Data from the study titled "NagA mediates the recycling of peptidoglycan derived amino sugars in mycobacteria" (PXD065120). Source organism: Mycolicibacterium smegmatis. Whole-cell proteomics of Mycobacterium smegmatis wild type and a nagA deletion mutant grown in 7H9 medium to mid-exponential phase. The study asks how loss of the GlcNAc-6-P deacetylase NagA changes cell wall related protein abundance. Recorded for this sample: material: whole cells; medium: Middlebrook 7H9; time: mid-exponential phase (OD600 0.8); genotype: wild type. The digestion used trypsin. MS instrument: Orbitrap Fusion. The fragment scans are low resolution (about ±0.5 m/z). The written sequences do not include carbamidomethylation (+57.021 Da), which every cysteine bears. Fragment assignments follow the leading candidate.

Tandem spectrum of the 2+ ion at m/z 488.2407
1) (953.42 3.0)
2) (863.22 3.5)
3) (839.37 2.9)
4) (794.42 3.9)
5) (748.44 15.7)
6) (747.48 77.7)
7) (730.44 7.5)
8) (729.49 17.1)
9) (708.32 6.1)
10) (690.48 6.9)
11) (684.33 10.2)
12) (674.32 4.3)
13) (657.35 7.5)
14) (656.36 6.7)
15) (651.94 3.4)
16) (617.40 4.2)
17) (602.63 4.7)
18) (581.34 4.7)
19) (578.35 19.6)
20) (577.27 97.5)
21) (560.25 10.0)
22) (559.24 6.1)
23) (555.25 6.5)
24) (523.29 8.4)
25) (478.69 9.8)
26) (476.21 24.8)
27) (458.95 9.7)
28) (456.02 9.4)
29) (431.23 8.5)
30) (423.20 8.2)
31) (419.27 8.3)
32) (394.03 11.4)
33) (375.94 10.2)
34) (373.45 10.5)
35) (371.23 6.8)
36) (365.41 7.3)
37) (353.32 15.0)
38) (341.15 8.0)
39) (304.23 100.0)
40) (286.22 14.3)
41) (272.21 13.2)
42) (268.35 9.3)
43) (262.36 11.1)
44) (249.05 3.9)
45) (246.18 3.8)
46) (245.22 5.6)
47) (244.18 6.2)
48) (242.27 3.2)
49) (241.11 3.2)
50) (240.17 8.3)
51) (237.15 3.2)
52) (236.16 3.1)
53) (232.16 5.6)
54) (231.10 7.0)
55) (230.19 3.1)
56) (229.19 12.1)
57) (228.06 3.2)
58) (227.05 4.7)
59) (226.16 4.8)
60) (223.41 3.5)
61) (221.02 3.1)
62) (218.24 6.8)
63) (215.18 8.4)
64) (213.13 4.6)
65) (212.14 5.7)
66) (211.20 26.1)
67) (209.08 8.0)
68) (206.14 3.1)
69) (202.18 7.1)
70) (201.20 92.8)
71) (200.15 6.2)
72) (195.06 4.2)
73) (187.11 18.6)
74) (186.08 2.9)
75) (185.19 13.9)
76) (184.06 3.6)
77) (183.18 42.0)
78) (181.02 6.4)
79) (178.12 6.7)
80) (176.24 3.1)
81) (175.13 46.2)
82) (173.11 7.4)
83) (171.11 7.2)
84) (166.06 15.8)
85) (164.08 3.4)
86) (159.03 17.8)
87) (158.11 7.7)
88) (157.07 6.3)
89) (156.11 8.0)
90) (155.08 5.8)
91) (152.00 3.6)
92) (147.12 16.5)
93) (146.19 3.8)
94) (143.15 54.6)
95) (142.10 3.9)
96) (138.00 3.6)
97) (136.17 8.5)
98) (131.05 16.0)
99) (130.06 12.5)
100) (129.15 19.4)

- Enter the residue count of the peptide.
  9 residues in total.

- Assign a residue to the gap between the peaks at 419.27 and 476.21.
  The gap equals 56.94 and corresponds to glycine (G), which has a residue mass of 57.02.

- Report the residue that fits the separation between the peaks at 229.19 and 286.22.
  Observed difference: 57.03. Matching residue: glycine (G). Residue mass: 57.02.

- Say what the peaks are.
  y1 at 175.13 | y2 at 304.23 | y3 at 419.27 | y4 at 476.21 | y5 at 577.27 | y6 at 690.48 | y7 at 747.48 | b2 at 229.19 | b3 at 286.22 | y5-H2O at 559.24 | y5-NH3 at 560.25 | b2-H2O at 211.20 | a2 at 201.20 | y5 iso1 at 578.35 | y7 iso1 at 748.44

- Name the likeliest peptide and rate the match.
  EVGITGDER (high)

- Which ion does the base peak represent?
  The ion at m/z 304.23 is y2, corresponding to the last 2 residues (ER), charge 1+.

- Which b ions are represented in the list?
  b2 and b3.

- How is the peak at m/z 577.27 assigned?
  The ion at m/z 577.27 is y5, corresponding to the last 5 residues (TGDER), charge 1+.